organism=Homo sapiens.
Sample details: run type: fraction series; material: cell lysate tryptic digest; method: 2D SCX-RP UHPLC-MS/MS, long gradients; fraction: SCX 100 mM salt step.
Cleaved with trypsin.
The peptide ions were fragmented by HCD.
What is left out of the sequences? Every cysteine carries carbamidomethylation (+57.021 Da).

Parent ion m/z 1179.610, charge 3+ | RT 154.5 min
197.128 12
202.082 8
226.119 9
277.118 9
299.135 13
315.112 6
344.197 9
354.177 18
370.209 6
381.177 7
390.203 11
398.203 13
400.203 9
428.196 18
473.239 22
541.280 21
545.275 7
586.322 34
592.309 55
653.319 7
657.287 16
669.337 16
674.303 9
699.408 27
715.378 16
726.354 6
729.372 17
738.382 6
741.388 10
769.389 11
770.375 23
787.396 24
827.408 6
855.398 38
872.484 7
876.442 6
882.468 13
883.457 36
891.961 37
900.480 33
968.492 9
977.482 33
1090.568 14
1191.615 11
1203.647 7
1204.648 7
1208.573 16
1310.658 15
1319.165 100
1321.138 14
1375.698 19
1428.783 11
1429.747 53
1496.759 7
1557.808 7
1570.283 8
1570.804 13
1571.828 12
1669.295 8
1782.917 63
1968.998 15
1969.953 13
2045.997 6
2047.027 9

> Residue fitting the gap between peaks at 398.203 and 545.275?
Measured gap 147.072 versus residue mass 147.068: a match to phenylalanine (F).

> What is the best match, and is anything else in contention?
NSPVFELLPCGIIQGEPGAQPQ[+0.9840]LITFHPSFNK
P(correct): 99%

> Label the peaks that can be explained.
592.309 is y5, 729.372 is y6, 876.442 is y7, 977.482 is y8, 1090.568 is y9, 1203.647 is y10, 1429.747 is y12, 715.378 is y12^2, 1557.808 is y13, 1782.917 is y16, 891.961 is y16^2, 1968.998 is y18, 1319.165 is y24^2, 1375.698 is y25^2, 1496.759 is y27^2, 1570.283 is y28^2, 202.082 is b2, 299.135 is b3, 398.203 is b4, 545.275 is b5, 787.396 is b7, 900.480 is b8, 381.177 is b4-17, 657.287 is b6-17, 769.389 is b7-18, 770.375 is b7-17, 882.468 is b8-18, 883.457 is b8-17, 1310.658 is b12-17, 370.209 is a4, 872.484 is a8, 197.128 is internal PV, 226.119 is internal QP, 277.118 is internal FE, 315.112 is internal PCG, 344.197 is internal PVF, 354.177 is internal PGAQ, 390.203 is internal FEL, 428.196 is internal LPCG, 473.239 is internal PVFE, 541.280 is internal PCGII, 586.322 is internal PVFEL, 669.337 is internal PCGIIQ, 699.408 is internal PVFELL, 1204.648 is y10 13C

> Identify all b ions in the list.
b2, b3, b4, b5, b7 and b8.